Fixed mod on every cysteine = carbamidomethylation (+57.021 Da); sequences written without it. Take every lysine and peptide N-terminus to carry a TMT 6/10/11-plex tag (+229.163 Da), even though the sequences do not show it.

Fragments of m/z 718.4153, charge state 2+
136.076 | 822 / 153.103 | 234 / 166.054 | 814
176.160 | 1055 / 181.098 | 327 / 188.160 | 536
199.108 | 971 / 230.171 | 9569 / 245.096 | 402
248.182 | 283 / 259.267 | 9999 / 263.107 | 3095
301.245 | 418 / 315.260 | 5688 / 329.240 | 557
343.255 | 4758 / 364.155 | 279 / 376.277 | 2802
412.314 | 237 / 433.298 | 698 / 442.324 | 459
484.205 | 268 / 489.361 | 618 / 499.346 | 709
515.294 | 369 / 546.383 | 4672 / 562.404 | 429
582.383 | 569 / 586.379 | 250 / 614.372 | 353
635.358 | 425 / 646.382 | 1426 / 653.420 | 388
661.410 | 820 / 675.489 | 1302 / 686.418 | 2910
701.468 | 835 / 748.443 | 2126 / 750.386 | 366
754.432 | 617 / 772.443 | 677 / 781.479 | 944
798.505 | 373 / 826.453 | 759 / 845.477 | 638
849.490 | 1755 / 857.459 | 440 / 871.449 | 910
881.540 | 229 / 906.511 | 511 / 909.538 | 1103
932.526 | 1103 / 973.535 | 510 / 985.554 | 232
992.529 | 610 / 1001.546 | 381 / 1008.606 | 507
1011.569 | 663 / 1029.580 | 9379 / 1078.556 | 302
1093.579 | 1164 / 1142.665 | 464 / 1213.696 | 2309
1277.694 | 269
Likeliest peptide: IPM(+15.99)TSDGLK
P(correct): 0.99
Chemical formula: C57[13C]8H112N12[15N]2O19S; Calculated mass: 1434.8158 Da; Precursor mass error: +0.2 ppm; Explained intensity: 54%; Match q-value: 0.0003; Source protein: Transaldolase (tal, P19669); Residues: 85-93; Observed mass: 1434.816 Da; Order not shown by the fragments: P2-M3
Peak labels:
376.277,y1
489.361,y2
546.383,y3
661.410,y4
748.443,y5
849.490,y6
1093.579,y8
343.255,b1
932.526,y7-CH4SO
1029.580,y8-CH4SO
826.453,b6-CH4SO
315.260,a1
412.314,a2
686.418,precursor-CH4SO²⁺
230.171,tag ion

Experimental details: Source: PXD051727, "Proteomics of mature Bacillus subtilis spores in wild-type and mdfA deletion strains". The analysed material came from Bacillus subtilis PY79. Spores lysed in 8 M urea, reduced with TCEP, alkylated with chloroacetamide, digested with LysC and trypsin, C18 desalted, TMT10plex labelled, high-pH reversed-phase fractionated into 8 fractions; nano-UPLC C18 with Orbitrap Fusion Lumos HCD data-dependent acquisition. Digest: trypsin.